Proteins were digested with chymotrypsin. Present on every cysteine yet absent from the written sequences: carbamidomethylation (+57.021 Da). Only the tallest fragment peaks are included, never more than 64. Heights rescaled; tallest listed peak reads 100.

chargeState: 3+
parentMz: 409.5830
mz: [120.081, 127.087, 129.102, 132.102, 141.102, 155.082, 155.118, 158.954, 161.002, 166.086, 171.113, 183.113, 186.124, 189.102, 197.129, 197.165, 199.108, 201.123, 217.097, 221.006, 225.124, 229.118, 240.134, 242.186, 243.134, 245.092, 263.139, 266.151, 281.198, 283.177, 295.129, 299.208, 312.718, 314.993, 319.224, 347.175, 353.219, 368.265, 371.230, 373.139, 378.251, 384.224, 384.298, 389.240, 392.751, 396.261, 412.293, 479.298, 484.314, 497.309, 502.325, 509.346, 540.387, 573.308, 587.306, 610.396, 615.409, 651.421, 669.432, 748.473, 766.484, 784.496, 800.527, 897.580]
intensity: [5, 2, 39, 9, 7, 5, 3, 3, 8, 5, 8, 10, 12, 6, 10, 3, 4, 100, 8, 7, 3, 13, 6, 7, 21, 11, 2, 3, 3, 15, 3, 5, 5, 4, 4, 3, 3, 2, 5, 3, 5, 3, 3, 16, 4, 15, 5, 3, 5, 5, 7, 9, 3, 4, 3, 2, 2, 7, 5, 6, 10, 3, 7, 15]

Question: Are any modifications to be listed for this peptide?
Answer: The answer is no.

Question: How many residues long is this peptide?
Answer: Its length is 11 residues.

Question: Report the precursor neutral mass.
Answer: 1225.727 Da, found by subtracting 1.00728 from the m/z and multiplying the difference by 3.

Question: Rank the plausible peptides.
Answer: DLTPGKIIKEL (very strong)

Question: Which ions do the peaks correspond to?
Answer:
- 132.102: y(1)
- 201.123: a(2)
- 229.118: b(2)
- 243.134: y(2)-H2O
- 283.177: internal PGK
- 299.208: internal GKI
- 371.230: y(3)-H2O
- 384.224: internal TPGK
- 389.240: y(3)
- 396.261: internal PGKI
- 412.293: internal GKII
- 484.314: y(4)-H2O
- 502.325: y(4)
- 509.346: internal PGKII
- 615.409: y(5)
- 800.527: y(7)
- 897.580: y(8)

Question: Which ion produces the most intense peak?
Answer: Ion a(2) is the peak at m/z 201.123: the first 2 residues (DL), charge 1+, minus CO.

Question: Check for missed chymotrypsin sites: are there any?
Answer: Number missed: 1, directly after L2.